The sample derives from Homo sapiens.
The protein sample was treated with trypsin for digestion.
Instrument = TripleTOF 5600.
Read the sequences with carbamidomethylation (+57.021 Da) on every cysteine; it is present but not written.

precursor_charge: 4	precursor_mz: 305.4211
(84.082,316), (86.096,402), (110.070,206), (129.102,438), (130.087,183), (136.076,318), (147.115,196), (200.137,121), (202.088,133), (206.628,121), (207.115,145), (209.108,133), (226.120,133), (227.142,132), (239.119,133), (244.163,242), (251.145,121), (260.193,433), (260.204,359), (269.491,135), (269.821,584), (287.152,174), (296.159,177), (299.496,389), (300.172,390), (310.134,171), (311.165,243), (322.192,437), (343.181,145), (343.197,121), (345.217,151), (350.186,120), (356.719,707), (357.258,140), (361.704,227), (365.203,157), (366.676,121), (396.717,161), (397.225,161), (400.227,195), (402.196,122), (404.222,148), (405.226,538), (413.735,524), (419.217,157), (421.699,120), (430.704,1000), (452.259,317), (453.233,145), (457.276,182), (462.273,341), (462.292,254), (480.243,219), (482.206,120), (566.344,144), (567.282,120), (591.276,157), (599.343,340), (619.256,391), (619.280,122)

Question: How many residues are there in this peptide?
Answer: The peptide is 11 residues long.

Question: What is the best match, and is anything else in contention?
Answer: THNEHLAGVLK [0.99]

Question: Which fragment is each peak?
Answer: 84.082 = imm K-NH3; 86.096 = imm L/I; 110.070 = imm H; 129.102 = y1-H2O; 130.087 = y1-NH3; 147.115 = y1; 200.137 = y4-NH3^2; 239.119 = b2; 244.163 = y5^2; 260.193 = y2; 310.134 = b5^2; 366.676 = b6^2; 402.196 = b7^2; 421.699 = b8-H2O^2; 430.704 = b8^2; 480.243 = b9^2; 482.206 = b4; 619.256 = b5